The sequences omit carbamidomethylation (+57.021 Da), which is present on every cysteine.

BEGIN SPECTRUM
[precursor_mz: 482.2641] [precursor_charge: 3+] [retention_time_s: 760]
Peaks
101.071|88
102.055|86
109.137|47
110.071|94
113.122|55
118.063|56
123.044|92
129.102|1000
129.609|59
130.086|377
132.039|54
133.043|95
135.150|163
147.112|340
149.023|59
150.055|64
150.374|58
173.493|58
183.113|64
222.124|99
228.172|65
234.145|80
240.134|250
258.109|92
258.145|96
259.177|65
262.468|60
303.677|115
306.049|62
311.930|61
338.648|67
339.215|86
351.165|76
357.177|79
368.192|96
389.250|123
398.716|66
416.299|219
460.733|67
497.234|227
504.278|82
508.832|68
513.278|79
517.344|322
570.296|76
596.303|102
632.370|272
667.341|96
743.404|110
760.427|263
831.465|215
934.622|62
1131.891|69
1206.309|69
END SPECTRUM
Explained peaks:
147.112	y(1) +K
416.299	y(3) +LR
517.344	y(4) +T
259.177	y(4)²⁺
632.370	y(5) +D
760.427	y(6) +Q
831.465	y(7) +A
258.145	b(2) +EK
129.102	y(1)-H2O
130.086	y(1)-NH3
743.404	y(6)-NH3
240.134	b(2)-H2O
368.192	b(3)-H2O
497.234	b(4)-H2O
596.303	b(5)-H2O
667.341	b(6)-H2O
102.055	a(1)
258.109	int. QE
357.177	int. QEV
101.071	immonium Q
Candidates:
- EKQEVAQDTLRK (confidence 99%)
Molecular formula: C60H105N19O22
Calculated monoisotopic mass: 1443.7682 Da
Cleavages seen: 7 of 11
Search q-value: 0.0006
Taxon: Mus musculus
Order not shown by the fragments: E1-K2, Q3-V5, L10-R11

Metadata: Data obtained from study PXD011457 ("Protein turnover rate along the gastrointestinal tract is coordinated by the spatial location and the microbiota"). The origin of the sample is Mus musculus. Digestion enzyme: trypsin. Acquired with HCD fragmentation.